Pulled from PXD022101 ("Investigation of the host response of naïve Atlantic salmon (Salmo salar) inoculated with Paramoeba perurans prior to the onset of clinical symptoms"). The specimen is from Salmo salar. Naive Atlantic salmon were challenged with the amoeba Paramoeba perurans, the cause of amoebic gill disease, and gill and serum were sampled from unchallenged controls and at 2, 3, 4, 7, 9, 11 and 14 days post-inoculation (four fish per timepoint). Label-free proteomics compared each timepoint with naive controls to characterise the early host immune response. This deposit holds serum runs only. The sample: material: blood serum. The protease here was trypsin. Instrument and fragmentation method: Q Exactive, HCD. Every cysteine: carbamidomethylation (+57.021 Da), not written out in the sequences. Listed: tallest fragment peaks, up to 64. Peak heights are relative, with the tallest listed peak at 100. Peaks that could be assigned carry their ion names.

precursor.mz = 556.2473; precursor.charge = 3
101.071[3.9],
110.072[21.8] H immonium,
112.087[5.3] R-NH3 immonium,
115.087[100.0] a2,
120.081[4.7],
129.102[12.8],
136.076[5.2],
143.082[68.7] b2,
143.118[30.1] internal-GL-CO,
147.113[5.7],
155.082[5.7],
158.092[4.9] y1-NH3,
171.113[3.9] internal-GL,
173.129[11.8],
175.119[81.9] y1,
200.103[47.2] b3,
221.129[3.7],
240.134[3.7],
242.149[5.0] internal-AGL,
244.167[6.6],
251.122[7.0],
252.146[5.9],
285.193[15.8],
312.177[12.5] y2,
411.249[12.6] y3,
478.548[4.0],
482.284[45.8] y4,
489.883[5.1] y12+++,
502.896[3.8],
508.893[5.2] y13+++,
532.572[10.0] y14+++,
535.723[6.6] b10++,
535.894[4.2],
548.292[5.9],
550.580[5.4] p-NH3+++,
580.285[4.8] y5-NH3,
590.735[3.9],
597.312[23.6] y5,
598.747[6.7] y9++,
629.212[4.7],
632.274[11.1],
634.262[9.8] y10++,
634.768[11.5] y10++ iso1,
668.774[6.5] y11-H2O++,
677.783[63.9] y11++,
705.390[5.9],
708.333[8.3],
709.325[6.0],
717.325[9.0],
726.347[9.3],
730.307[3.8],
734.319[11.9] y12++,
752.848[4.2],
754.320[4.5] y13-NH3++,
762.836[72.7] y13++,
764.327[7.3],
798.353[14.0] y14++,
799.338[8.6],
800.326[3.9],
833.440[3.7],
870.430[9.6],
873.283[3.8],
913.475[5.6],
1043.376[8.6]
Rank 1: AAGLSACCKEDAVHR plus a sodium ion in place of a proton (+21.982 Da), site not determined
Match probability: 0.90
Other candidates: n/a
Measured neutral mass: 1665.720 Da